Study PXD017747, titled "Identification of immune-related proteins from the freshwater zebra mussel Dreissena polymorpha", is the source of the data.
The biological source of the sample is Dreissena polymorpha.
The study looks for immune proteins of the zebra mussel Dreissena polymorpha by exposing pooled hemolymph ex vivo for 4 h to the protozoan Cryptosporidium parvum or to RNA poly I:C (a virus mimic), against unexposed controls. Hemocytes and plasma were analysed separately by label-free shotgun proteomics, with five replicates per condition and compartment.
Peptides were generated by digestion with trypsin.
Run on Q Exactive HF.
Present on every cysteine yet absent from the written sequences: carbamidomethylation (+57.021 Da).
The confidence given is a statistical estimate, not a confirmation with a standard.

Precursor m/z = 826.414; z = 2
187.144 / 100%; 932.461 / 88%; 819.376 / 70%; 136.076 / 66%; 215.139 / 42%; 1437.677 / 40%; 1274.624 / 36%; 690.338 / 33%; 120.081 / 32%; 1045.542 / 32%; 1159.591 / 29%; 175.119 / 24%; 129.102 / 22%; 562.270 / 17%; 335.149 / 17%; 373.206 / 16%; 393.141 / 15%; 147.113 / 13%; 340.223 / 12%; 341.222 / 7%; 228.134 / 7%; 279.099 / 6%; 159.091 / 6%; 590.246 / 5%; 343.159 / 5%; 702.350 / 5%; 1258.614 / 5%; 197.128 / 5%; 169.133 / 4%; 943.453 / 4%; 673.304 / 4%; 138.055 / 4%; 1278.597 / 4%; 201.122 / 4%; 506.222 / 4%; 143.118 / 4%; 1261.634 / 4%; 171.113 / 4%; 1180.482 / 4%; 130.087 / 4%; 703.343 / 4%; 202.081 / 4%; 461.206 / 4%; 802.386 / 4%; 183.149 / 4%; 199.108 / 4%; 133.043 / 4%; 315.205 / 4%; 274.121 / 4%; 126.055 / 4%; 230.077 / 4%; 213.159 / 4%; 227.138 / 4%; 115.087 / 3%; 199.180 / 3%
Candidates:
  TLYDNLLEQNLCR, 90%
PTMs: only the fixed ones; Intensity explained: 77%; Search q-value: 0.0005; Protein: PCI domain-containing protein (DPMN_065823, A0A9D3YX69); Location: 441-453; Protein's organism: Dreissena polymorpha; Precursor neutral mass: 1650.813 Da; Residues whose order the peaks leave open: T1-L2, N10-L11
Interpreted peaks: y1 = 175.12, y2 = 335.15, y4 = 562.27, y5 = 690.34, y6 = 819.38, y7 = 932.46, y8 = 1045.54, y9 = 1159.59, y10 = 1274.62, y11 = 1437.68, b2 = 215.14, y5-NH3 = 673.30, b2-H2O = 197.13, b5-NH3 = 590.25, b6-H2O = 702.35, a2 = 187.14, internal-DN-CO = 202.08, internal-NL = 228.13, internal-DN = 230.08, internal-LC = 274.12, internal-YD = 279.10, internal-DNL = 343.16, internal-YDN = 393.14, internal-LYDN = 506.22, immonium C(cam) = 133.04, immonium Y = 136.08